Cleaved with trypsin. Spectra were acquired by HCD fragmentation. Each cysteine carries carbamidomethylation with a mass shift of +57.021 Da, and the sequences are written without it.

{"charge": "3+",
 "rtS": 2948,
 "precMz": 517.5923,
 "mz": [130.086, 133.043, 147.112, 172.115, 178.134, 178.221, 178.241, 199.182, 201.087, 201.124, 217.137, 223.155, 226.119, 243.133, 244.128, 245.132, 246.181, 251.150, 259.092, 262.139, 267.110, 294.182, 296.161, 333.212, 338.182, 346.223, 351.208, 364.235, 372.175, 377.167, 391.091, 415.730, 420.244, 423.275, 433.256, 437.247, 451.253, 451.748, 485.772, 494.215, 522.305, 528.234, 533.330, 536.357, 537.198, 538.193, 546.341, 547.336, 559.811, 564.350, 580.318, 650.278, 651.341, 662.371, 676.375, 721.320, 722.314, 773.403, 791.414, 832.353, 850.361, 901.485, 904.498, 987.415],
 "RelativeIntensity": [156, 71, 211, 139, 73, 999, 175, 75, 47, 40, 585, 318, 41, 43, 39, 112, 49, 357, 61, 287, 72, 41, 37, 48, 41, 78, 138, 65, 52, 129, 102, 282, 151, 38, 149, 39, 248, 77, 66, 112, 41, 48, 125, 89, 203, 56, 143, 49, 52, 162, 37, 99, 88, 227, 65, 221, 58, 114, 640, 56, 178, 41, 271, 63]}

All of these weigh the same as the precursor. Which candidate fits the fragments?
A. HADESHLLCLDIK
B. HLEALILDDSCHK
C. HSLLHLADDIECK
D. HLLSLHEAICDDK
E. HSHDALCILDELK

Result: D, HLLSLHEAICDDK.

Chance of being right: 0.99
Assignments:
147.112,y1
262.139,y2
377.167,y3
537.198,y4
650.278,y5
721.320,y6
850.361,y7
987.415,y8
494.215,y8++
251.150,b2
364.235,b3
564.350,b5
351.208,b6++
415.730,b7++
901.485,b8
451.253,b8++
130.086,y1-NH3
244.128,y2-H2O
832.353,y7-H2O
346.223,b3-H2O
433.256,b4-H2O
546.341,b5-H2O
223.155,a2
536.357,a5
201.087,int. EA
201.124,int. LS
267.110,int. HE
338.182,int. SLH
391.091,int. CDD
133.043,imm C(cam)